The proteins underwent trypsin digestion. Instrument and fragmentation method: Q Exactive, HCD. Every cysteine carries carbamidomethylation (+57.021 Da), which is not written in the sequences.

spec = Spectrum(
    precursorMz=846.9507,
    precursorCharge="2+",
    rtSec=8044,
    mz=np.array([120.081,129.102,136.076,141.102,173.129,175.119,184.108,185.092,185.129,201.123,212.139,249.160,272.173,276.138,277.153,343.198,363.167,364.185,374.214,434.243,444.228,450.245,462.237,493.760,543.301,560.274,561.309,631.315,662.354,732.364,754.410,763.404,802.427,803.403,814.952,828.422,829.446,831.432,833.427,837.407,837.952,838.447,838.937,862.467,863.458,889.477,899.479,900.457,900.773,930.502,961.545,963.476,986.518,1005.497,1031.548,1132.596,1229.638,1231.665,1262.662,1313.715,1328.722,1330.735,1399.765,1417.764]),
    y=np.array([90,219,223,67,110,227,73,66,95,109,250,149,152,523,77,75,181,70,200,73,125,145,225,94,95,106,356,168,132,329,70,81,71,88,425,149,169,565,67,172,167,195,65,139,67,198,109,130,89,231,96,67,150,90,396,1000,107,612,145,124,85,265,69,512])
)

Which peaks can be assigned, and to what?
175.119 [y_1 +R], 374.214 [y_4 +AAG], 560.274 [y_6 +AD], 631.315 [y_7 +A], 732.364 [y_8 +T], 831.432 [y_9 +V], 930.502 [y_10 +V], 1031.548 [y_11 +T], 1132.596 [y_12 +T], 1231.665 [y_13 +V], 1330.735 [y_14 +V], 1417.764 [y_15 +S], 276.138 [b_2 +M[Oxidation]K], 363.167 [b_3 +S], 462.237 [b_4 +V], 561.309 [b_5 +V], 662.354 [b_6 +T], 763.404 [b_7 +T], 862.467 [b_8 +V], 961.545 [b_9 +V], 1313.715 [y_14-NH3], 1399.765 [y_15-H2O], 212.139 [b_2-CH4SO], 444.228 [b_4-H2O], 543.301 [b_5-H2O], 434.243 [a_4], 814.952 [precursor-CH4SO²⁺], 837.952 [precursor-H2O²⁺], 173.129 [int VT-CO], 201.123 [int VT], 343.198 [int VTAA], 838.447 [precursor-H2O²⁺ isotope]

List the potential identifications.
1) M[Oxidation]KSVVTTVVTAADAAGR (0.99)

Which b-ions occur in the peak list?
b2, b3, b4, b5, b6, b7, b8 and b9.

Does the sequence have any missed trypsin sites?
1 found, after K2.

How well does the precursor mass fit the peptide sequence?
Against the calculated m/z of 846.9511, the error is -0.5 ppm.